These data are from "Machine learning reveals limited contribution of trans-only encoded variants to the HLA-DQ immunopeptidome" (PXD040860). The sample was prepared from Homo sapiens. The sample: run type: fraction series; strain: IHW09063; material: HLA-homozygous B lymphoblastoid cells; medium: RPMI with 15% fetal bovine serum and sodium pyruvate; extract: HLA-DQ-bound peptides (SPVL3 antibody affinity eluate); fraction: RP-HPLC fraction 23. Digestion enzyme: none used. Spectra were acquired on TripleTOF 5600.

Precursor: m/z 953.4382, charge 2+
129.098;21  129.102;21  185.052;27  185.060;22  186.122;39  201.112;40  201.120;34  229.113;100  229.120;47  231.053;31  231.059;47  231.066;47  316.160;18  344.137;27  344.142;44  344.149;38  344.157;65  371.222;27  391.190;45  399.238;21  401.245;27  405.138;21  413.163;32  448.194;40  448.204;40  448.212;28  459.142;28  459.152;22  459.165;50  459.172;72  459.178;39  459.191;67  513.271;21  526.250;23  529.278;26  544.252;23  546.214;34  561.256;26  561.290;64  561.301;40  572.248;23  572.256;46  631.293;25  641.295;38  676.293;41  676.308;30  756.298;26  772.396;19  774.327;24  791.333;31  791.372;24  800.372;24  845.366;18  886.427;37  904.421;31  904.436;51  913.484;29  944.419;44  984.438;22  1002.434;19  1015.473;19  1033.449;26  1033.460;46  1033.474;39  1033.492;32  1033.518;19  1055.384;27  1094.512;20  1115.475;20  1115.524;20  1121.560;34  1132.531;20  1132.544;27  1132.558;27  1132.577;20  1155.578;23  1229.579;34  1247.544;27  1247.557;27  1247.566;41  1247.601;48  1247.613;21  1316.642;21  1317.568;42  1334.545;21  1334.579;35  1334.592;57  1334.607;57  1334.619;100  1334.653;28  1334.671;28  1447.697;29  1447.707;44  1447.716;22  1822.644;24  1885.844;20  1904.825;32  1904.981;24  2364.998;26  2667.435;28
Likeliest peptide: DDIDLSDVELDDLGKDE
Chance of being right: 99%
Mods: none
Calculated mass: 1904.8375 Da
Error: +12.8 ppm
Explained intensity: 30%
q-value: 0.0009
Source protein: Protein disulfide-isomerase A6 (PDIA6, Q15084)
Taxon: Homo sapiens
Neutral mass: 1904.862 Da
Order not shown by the fragments: K15-E17
Fragment annotation: 231.059 is b2+, 316.160 is a3+, 344.142 is b3+, 391.190 is y3+, 448.204 is y4+, 459.172 is b4+, 544.252 is y5-NH3+, 561.290 is y5+, 572.256 is b5+, 641.295 is b6-H2O+, 676.308 is y6+, 756.298 is b7-H2O+, 774.327 is b7+, 791.333 is y7+, 886.427 is y8-H2O+, 904.421 is y8+, 944.419 is precursor-H2O++, 984.438 is b9-H2O+, 1002.434 is b9+, 1015.473 is y9-H2O+, 1033.474 is y9+, 1115.524 is b10+, 1132.531 is y10+, 1229.579 is y11-H2O+, 1247.566 is y11+, 1317.568 is y12-NH3+, 1334.592 is y12+, 1447.697 is y13+